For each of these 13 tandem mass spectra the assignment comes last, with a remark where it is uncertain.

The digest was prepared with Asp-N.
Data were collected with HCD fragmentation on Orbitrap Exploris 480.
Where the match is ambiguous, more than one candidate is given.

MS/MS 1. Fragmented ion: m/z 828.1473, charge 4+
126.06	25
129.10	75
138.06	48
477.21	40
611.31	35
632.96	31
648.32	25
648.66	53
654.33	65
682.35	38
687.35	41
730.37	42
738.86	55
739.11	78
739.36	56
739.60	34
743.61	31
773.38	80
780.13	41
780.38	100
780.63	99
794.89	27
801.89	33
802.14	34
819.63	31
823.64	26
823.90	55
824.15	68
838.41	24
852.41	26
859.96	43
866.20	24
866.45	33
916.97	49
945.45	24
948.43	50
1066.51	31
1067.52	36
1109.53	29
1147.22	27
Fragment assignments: b20 3+ at 773.38; p-NH3 4+ 13C at 824.15; b17 3+ at 654.33; p-NH3 4+ at 823.90; b19 3+ at 730.37; b18 3+ at 687.35; y4 at 477.21; b16 3+ at 611.31; y13-H2O 2+ at 794.89; p-H2O 4+ at 823.64; b15 2+ at 852.41
Proposed sequence: DSNSRRATTPLYHGFKEVEENWSKHFSS (probable)
Elemental formula: C145H213N43O47
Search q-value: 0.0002
Order taken from the database: D1-F15, N21-K24, H25-S28

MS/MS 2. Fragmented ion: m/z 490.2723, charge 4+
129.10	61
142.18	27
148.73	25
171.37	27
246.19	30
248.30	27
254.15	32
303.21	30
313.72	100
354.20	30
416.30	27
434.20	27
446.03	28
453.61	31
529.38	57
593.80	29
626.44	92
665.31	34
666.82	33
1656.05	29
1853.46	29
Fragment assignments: y5 2+ at 313.72; y5 at 626.44; y4 at 529.38; int GVP at 254.15; y3 at 416.30
Proposed sequence: DLTVKM(+15.99)SDRGGGVPLRKI (uncertain)

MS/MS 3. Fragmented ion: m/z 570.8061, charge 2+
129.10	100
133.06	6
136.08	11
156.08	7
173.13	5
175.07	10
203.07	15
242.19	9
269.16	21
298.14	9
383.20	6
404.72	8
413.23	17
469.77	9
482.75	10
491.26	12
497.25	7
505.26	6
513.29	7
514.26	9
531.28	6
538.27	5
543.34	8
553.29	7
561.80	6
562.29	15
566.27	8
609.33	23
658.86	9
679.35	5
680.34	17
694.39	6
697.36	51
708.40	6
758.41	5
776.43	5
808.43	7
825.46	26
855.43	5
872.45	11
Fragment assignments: y6 at 697.36; y7 at 825.46; y2 at 269.16; y6-NH3 at 680.34; y7 2+ at 413.23; b2 at 203.07; p-NH3 2+ at 562.29; b8 at 872.45; a2 at 175.07; y8 2+ at 469.77; int LK at 242.19; b3-H2O at 298.14; y7-NH3 2+ at 404.72; y4 at 497.25; y7-NH3 at 808.43; y9 2+ at 513.29; b9 2+ at 505.26; p-H2O 2+ at 561.80; y3 at 383.20; b5 at 531.28; b8-NH3 at 855.43; y6-H2O at 679.35; b7 at 758.41
Proposed sequence: DSLKSLNNHL (secure)
Elemental formula: C48H81N15O17
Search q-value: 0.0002
Order taken from the database: none

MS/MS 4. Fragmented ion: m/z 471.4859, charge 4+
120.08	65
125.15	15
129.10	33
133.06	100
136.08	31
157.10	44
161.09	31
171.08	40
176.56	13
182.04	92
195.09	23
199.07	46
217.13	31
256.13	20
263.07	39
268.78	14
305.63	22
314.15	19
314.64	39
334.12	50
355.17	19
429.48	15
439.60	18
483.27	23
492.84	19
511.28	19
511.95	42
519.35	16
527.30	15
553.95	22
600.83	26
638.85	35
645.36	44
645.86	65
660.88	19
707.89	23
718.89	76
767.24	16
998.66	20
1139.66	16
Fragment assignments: y12 2+ at 718.89; y11 2+ 13C at 645.86; immonium F at 120.08; b2-CH4SO at 199.07; y11 2+ at 645.36; y13 3+ at 511.95; b2 at 263.07; y2 at 161.09; immonium Y at 136.08; y5 at 483.27; y4 at 355.17
Proposed sequence: DM(+15.99)SPFFLRQYVKGHAA (probable)
Elemental formula: C86H127N23O23S
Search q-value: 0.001
Order taken from the database: D1-M2, F6-V11, G13-H14

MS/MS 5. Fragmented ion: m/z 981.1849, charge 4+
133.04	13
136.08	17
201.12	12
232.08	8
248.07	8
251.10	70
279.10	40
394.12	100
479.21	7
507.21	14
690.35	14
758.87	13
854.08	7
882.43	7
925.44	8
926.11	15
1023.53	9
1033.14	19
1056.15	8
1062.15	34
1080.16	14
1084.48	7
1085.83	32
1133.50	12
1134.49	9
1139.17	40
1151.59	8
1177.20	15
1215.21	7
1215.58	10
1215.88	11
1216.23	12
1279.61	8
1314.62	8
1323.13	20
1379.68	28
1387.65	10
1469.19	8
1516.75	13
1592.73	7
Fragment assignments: b3 at 394.12; a2 at 251.10; b2 at 279.10; y29 3+ at 1139.17; y27 3+ at 1062.15; y28 3+ at 1085.83; y11 at 1379.68; y23 2+ at 1323.13; y26 3+ at 1033.14; immonium Y at 136.08; y11 2+ at 690.35; b4 at 507.21; immonium C(cam) at 133.04; y12 2+ at 758.87; y12 at 1516.75; y24 2+ at 1387.65; y8 at 1023.53; y25 2+ at 1469.19; int SC(+57.02) at 248.07; y24 3+ at 925.44; y22 2+ at 1279.61; y23-NH3 2+ at 1314.62; int C(+57.02)A at 232.08; y9 at 1151.59; a4 at 479.21; y31 3+ at 1215.21; y23 3+ at 882.43; y27 2+ at 1592.73
Proposed sequence: DYDLC(+57.02)ASC(+57.02)YESGATTTRHTTDHPMQC(+57.02)ILTRVDF (probable)
Elemental formula: C163H249N47O58S4
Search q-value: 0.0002
Order taken from the database: D1-Y2, G12-D21, P23-M24, C26-F33

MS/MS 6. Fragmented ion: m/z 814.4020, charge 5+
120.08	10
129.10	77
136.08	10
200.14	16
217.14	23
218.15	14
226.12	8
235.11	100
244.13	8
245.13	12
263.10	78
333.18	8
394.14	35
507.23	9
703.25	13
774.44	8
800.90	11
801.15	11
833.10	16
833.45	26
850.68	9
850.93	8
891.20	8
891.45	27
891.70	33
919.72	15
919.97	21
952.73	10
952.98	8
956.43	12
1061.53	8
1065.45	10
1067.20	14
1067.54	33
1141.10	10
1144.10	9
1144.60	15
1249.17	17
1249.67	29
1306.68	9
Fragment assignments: a2 at 235.11; b2 at 263.10; b3 at 394.14; y28 3+ 13C at 1067.54; y22 2+ 13C at 1249.67; int ML-CO at 217.14; y22 2+ at 1249.17; y2-H2O at 200.14; y20 2+ 13C at 1144.60; y28 3+ at 1067.20; y2 at 218.15; int PC(+57.02)C(+57.02)AVD at 703.25; int ML at 245.13; immonium F at 120.08; immonium Y at 136.08; y20 2+ at 1144.10; b4 at 507.23; y23 2+ at 1306.68; int DK at 244.13; y3 at 333.18; y7 at 774.44
Proposed sequence: DFMLYAKPC(+57.02)C(+57.02)AVDPIENEEDRKKAVSNINTLLDKA (probable)
Elemental formula: C175H283N47O58S3
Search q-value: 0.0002
Order taken from the database: D1-F2, Y5-K7, P8-V12, P14-I15, E16-I28, N29-L32, K34-A35

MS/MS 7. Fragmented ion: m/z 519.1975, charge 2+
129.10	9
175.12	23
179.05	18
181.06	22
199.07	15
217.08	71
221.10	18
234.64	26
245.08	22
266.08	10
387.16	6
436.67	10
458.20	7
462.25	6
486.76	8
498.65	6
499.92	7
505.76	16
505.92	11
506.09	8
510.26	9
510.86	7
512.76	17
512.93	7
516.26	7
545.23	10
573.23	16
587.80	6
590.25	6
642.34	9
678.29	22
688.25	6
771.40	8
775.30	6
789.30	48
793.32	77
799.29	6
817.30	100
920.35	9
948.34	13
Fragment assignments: b7 at 817.30; y7 at 793.32; a2 at 217.08; a7 at 789.30; y6 at 678.29; b2 at 245.08; y2 at 221.10; b8 at 948.34; a8 at 920.35; int DRGE at 458.20; b6 at 688.25; int DDR at 387.16; b7-H2O at 799.29; y7-H2O at 775.30
Proposed sequence: DEDDRGEMA (secure)
Elemental formula: C38H60N12O20S
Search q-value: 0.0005
Order taken from the database: D1-E2, D4-G6

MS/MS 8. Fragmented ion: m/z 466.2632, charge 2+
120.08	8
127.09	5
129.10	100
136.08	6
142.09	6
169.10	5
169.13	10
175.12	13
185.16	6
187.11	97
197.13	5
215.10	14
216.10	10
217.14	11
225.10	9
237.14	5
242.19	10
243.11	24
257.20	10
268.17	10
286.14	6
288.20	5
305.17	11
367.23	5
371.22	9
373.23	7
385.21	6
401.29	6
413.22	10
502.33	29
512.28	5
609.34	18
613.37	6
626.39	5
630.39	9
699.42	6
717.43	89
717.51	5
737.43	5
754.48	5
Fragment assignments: a2 at 187.11; y6 at 717.43; y4 at 502.33; b2 at 215.10; y1 at 175.12; int SQ at 216.10; y5 at 630.39; y3 at 401.29; y6-H2O at 699.42; y5-NH3 at 613.37; y2 at 288.20
Proposed sequence: DVSQTIIR (secure)
Elemental formula: C39H70N12O14
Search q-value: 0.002
Order taken from the database: D1-V2

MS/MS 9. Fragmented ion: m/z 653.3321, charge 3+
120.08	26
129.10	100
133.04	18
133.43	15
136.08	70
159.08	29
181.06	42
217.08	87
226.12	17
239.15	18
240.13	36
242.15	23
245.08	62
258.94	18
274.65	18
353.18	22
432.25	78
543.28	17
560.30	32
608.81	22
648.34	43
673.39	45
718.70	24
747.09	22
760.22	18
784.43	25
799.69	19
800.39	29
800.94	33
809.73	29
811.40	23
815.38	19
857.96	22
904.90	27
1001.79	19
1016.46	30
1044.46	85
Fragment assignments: a2 at 217.08; b9 at 1044.46; y4 at 432.25; b2 at 245.08; y6 at 673.39; y5 at 560.30; a9 at 1016.46; y5-NH3 at 543.28
Proposed sequence: DENAERLSEIQLQKGDL (probable)
Elemental formula: C81H136N24O32
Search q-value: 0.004
Order taken from the database: D1-E2, N3-E9, I10-Q11, K14-L17

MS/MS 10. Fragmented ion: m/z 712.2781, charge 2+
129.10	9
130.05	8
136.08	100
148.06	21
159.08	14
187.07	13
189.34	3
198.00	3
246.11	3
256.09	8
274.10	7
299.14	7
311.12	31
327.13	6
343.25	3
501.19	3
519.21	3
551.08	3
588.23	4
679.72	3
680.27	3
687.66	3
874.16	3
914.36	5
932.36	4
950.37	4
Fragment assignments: immonium Y at 136.08; y2 at 311.12; y1 at 148.06; a2 at 159.08; b2 at 187.07; y1-H2O at 130.05; b3-H2O at 256.09; b3 at 274.10; b4-H2O at 327.13; b10 at 950.37; b10-H2O at 932.36; a3 at 246.11
Proposed sequence: DASASTDSNTYYE (probable)
Elemental formula: C58H82N14O28
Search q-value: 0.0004
Order taken from the database: D1-A2, A4-T10

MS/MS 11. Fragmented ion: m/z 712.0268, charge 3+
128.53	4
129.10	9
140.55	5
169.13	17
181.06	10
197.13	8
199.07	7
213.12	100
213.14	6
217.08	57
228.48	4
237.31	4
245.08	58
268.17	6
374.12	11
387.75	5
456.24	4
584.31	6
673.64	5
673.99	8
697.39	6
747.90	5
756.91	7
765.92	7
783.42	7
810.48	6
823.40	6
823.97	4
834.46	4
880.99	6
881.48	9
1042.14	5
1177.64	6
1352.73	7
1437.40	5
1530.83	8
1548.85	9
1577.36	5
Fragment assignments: y2 at 213.12; b2 at 245.08; a2 at 217.08; int PV-CO at 169.13; b3 at 374.12; y17 2+ 13C at 881.48; int PV at 197.13; y8 at 823.40; y17 2+ at 880.99; int PVA at 268.17
Proposed sequence: DEEPVATSQLLKPHTTSSPP (probable)
Elemental formula: C92H148N24O34
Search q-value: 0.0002
Order taken from the database: D1-E2, P4-K12, P13-S18

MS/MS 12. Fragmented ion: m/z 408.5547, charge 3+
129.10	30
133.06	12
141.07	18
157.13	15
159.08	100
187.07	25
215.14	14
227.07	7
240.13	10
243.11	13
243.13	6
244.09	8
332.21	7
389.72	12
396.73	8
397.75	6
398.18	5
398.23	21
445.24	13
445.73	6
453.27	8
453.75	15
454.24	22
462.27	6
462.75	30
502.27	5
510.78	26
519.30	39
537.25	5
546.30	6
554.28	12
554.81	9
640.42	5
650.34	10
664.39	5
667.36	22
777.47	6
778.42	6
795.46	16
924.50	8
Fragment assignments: a2 at 159.08; y8 2+ at 519.30; y7 2+ at 462.75; y8-NH3 2+ at 510.78; b2 at 187.07; y5 at 667.36; y7-NH3 2+ at 454.24; y6 2+ at 398.23; y6 at 795.46; y7-H2O 2+ at 453.75; int LE-CO at 215.14; y2-H2O at 243.11; y1 at 133.06; y6-NH3 2+ at 389.72; y4 at 554.28; y5-NH3 at 650.34; y9 2+ at 554.81; y7 at 924.50; y2-NH3 at 244.09; y6-NH3 at 778.42; b9 2+ at 546.30; int LE at 243.13; y3 at 398.18; y4-NH3 at 537.25
Proposed sequence: DALEKIRHQN (secure)
Elemental formula: C51H86N18O17
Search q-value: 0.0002
Order taken from the database: H8-Q9

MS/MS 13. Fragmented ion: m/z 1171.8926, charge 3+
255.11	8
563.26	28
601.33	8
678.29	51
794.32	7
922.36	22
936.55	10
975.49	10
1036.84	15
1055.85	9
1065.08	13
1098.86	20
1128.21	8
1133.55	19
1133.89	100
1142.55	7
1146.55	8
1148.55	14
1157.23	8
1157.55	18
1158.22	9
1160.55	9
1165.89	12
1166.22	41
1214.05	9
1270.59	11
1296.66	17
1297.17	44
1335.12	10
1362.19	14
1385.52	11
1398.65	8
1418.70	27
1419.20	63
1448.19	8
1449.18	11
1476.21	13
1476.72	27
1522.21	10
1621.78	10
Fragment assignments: b25 2+ 13C at 1419.20; y6 at 678.29; b23 2+ 13C at 1297.17; p-NH3 3+ at 1166.22; y5 at 563.26; b26 2+ 13C at 1476.72; b25 2+ at 1418.70; y8 at 922.36; y30 3+ at 1133.55; b23 2+ at 1296.66; b26 2+ at 1476.21; b18 2+ at 1065.08; p-H2O 3+ at 1165.89; y13 at 1385.52; y29 2+ at 1621.78; b8 at 975.49; y25 2+ at 1398.65; y26 2+ at 1448.19; b2-NH3 at 255.11; b10 2+ at 601.33
Proposed sequence: DRSLFVQELLLSTLVREESSSSDEDDRGEMA (probable)
Elemental formula: C145H237N41O58S
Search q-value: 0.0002
Order taken from the database: S3-F5, Q7-E8, L11-E18, S19-D23, E24-D25, R27-A31